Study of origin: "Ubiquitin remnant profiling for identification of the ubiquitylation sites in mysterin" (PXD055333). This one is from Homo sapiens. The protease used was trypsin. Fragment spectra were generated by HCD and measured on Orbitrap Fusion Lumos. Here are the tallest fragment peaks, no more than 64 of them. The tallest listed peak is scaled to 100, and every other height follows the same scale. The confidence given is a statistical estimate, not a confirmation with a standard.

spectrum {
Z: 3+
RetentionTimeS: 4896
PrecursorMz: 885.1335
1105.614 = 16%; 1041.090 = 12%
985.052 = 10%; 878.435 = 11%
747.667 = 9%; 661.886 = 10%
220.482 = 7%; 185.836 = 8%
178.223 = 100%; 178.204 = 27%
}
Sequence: EWQELDDAEK[GG]VQREPLLTLVK
Est. probability: 55%
Not ruled out: EWQELDDAEKVQREPLLTLVK[GG] [5%]
Localization is not certain.
Neutral mass: 2652.379 Da
Labelled peaks (best match): {"1041.090": "y17 2+", "1105.614": "y18 2+"}